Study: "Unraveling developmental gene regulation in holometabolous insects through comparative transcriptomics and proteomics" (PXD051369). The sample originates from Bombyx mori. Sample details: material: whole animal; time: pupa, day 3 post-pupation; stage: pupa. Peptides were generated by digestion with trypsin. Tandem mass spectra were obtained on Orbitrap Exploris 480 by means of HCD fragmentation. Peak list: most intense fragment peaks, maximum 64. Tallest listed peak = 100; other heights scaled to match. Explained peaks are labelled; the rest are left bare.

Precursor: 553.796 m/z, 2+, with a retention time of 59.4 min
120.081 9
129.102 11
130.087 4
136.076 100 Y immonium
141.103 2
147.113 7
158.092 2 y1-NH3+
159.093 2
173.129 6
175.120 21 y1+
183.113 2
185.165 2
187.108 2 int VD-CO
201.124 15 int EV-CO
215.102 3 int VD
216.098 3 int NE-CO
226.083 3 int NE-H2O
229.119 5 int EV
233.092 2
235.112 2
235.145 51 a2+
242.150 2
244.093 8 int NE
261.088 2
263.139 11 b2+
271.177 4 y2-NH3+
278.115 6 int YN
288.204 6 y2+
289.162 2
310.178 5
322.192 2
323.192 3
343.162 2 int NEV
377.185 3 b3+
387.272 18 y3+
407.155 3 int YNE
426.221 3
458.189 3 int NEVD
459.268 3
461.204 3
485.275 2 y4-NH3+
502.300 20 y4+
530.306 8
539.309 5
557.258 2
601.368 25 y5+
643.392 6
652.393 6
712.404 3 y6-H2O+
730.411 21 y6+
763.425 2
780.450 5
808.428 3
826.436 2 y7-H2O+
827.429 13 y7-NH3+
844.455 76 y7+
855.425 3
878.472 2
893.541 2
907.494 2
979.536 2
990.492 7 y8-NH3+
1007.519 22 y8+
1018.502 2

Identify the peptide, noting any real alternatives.
1. VYNEVDVIR (confidence 99%)

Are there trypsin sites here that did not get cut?
No site was missed.

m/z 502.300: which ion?
You are looking at y4+ at m/z 502.300, which corresponds to the last 4 residues (DVIR), charge 1+.